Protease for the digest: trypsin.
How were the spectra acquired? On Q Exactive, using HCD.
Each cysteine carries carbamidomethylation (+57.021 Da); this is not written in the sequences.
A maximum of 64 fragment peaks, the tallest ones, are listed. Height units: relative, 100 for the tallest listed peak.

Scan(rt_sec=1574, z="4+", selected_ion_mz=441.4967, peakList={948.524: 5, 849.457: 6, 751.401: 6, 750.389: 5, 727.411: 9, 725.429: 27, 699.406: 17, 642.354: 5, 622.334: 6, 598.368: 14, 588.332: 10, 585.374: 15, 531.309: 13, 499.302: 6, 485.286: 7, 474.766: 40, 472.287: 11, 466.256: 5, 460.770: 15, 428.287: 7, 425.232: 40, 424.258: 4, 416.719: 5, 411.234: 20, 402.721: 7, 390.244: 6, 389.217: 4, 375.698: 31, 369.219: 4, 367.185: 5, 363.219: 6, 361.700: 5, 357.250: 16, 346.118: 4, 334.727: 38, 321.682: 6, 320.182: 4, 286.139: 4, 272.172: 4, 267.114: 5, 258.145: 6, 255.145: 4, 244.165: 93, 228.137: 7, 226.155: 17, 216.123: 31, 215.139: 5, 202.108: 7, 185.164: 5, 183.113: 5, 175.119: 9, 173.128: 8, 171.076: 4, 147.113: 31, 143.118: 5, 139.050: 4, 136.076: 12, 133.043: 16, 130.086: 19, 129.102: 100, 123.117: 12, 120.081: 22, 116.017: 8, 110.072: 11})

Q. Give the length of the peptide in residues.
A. Length: 15 residues.

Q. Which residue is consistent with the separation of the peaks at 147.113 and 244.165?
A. Gap 97.052: proline (P), residue mass 97.053.

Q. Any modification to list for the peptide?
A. Modifications to report: none.

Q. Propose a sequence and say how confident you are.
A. KIQDHQVVINCAIPK
Estimated confidence: high, 99%
Close rivals: nothing close

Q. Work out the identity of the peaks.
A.
147.113 → y(1) +K
244.165 → y(2) +P
357.250 → y(3) +I
428.287 → y(4) +A
622.334 → b(5)
750.389 → b(6) +Q
375.698 → b(6)(2+)
849.457 → b(7) +V
425.232 → b(7)(2+)
948.524 → b(8) +V
474.766 → b(8)(2+)
531.309 → b(9)(2+) +I
588.332 → b(10)(2+) +N
129.102 → y(1)-18
130.086 → y(1)-17
226.155 → y(2)-18
367.185 → b(6)-17(2+)
416.719 → b(7)-17(2+)
466.256 → b(8)-17(2+)
751.401 → b(13)-18(2+)
346.118 → internal NCA
110.072 → immonium H
133.043 → immonium C(cam)

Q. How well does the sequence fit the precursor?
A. Error in ppm: +1.0 (calculated m/z 441.4963).

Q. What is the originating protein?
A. Protein enabled homolog (ENAH, Q8N8S7), residues 52 to 66.

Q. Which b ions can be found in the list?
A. b5, b6, b7, b8, b9 and b10.

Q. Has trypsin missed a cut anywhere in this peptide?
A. Yes, 1; the enzyme did not cut after K1.